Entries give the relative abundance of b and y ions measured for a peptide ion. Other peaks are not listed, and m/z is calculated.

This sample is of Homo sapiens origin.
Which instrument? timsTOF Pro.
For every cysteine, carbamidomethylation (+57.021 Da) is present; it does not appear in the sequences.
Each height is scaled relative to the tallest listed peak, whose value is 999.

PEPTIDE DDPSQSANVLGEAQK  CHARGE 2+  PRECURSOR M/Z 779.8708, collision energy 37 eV
275.171 ... 262 "y2", 328.114 ... 139 "b3", 346.208 ... 413 "y3", 415.146 ... 632 "b4", 475.251 ... 176 "y4",
532.273 ... 905 "y5", 543.205 ... 246 "b5", 630.237 ... 388 "b6", 645.357 ... 999 "y6", 701.274 ... 239 "b7",
744.425 ... 523 "y7", 815.317 ... 349 "b8", 858.468 ... 460 "y8", 914.385 ... 224 "b9", 929.505 ... 417 "y9",
1016.537 ... 719 "y10", 1027.469 ... 240 "b10", 1144.596 ... 159 "y11", 1213.533 ... 62 "b12", 1231.628 ... 123 "y12",
1328.680 ... 128 "y13"

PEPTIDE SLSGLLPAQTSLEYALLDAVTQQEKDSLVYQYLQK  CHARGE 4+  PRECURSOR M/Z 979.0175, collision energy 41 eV
345.177 ... 834 "b4", 388.255 ... 614 "y3", 421.724 ... 880 "y6(2+)", 458.261 ... 550 "b5", 551.319 ... 559 "y4",
571.345 ... 706 "b6", 679.377 ... 513 "y5", 842.441 ... 898 "y6", 885.457 ... 742 "y14(2+)", 935.981 ... 834 "y15(2+)",
941.509 ... 779 "y7", 968.541 ... 202 "b10", 985.515 ... 999 "y16(2+)", 1021.034 ... 889 "y17(2+)", 1078.547 ... 889 "y18(2+)",
1135.089 ... 660 "y19(2+)", 1191.631 ... 513 "y20(2+)", 1373.203 ... 861 "y23(2+)", 1430.235 ... 559 "b27(2+)"

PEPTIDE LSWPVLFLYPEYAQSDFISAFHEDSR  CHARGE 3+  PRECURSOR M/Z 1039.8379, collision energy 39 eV
387.203 ... 165 "b3", 484.255 ... 158 "b4", 643.279 ... 618 "y5", 696.408 ... 345 "b6", 790.348 ... 510 "y6",
843.476 ... 388 "b7", 886.897 ... 633 "y15(2+)", 948.417 ... 251 "y8", 956.560 ... 467 "b8", 999.945 ... 266 "y17(2+)",
1061.501 ... 582 "y9", 1081.477 ... 999 "y18(2+)", 1138.019 ... 439 "y19(2+)", 1208.569 ... 280 "y10", 1211.553 ... 877 "y20(2+)",
1216.677 ... 367 "b10", 1268.095 ... 410 "y21(2+)", 1366.156 ... 424 "y23(2+)"

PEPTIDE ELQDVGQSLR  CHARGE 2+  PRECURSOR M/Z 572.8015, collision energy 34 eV
288.203 ... 999 "y2", 375.235 ... 439 "y3", 560.315 ... 567 "y5", 659.383 ... 468 "y6", 774.410 ... 609 "y7",
902.469 ... 539 "y8"